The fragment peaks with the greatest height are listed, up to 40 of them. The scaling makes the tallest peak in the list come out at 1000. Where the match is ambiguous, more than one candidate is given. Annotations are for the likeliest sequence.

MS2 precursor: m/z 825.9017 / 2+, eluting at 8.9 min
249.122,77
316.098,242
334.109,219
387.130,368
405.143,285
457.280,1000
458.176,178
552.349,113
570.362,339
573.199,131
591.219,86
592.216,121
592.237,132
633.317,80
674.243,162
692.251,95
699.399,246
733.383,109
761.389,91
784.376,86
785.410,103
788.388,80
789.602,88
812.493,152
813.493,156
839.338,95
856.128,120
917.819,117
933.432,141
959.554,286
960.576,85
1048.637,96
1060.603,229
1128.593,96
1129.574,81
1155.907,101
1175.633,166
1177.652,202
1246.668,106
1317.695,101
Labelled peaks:
| m/z | ion |
|---|---|
| 457.280 | y5 |
| 387.130 | b4-H2O |
| 570.362 | y6 |
| 959.554 | y9 |
| 405.143 | b4 |
| 699.399 | y7 |
| 316.098 | b3-H2O |
| 1060.603 | y10 |
| 334.109 | b3 |
| 458.176 | b5-H2O |
| 1175.633 | y11 |
| 674.243 | b7-H2O |
| 813.493 | y8 iso1 |
| 812.493 | y8 |
| 573.199 | b6-H2O |
| 1246.668 | y12 |
| 1317.695 | y13 |
| 692.251 | b7 |
| 839.338 | b8 |
| 761.389 | y15 2+ |
| 591.219 | b6 |
| 249.122 | internal TF |
Proposed sequence: EGM[Oxidation]AADTFLELPGGVK
P(correct): 99%
Mods: oxidation on M3
Formula: C72H115N17O25S
Calculated monoisotopic mass: 1649.7971 Da
Error: -5.0 ppm
Backbone bonds with an ion: 10 of 15
Protein match: Uncharacterized protein (CHGG_05665, Q2H6Q0)
Taxon: Chaetomium globosum
Precursor neutral mass: 1649.789 Da

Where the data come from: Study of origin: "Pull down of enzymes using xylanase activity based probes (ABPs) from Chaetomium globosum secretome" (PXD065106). The sample was prepared from Chaetomium globosum. Sample details: material: secretome; medium: Mandels medium with 10 g/L arabinoxylan; extract: streptavidin bead pull-down, tryptic digest. The proteins were cleaved with trypsin. Spectrometer: timsTOF HT.